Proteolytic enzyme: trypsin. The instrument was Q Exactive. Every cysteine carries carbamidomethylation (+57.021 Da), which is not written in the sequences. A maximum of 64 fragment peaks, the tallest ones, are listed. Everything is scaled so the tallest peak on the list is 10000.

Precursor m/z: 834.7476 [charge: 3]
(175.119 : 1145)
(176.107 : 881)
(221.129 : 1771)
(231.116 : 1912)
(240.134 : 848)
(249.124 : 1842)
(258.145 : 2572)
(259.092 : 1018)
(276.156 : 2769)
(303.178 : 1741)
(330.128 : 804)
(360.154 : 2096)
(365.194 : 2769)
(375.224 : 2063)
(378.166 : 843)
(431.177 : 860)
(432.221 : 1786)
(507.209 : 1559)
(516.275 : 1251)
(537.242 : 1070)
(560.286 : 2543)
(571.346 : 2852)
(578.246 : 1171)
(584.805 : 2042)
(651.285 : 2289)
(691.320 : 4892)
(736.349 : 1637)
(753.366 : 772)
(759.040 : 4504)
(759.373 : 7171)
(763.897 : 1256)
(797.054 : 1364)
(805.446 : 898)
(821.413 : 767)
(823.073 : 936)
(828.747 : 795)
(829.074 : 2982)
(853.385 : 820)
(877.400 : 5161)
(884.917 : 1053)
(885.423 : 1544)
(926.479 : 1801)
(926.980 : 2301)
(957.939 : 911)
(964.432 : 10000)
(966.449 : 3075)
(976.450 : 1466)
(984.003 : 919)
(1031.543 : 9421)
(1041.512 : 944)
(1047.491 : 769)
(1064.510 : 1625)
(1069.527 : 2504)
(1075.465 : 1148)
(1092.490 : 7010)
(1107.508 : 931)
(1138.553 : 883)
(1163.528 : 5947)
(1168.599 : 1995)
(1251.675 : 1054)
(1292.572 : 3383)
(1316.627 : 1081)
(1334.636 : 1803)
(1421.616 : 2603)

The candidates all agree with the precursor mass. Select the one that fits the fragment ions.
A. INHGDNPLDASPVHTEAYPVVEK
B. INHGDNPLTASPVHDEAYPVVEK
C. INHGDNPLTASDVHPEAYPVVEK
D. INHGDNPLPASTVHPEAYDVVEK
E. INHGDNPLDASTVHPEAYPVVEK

(E)
Matching the b and y ions to the spectrum gives 16 for A, 14 for B, 19 for C, 10 for D and 22 for E.

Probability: 99%
Fragment matches: y2-18 258.145; y2 276.156; b3 365.194; y3 375.224; y9^2 516.275; b5 537.242; y5 571.346; y10^2 584.805; b6 651.285; b14^2 736.349; y21^3 759.040; y21^3 M+1 759.373; y14^2 763.897; y22^3 797.054; y7 805.446; y15^2 821.413; precursor-18^3 828.747; precursor-17^3 829.074; b17^2 884.917; b17^2 M+1 885.423; y17^2 926.479; y17^2 M+1 926.980; b18-17^2 957.939; b18^2 966.449; b9 976.450; y9 1031.543; b10 1047.491; b20^2 1064.510; y20^2 1069.527; y10 1168.599; b13-18 1316.627; b13 1334.636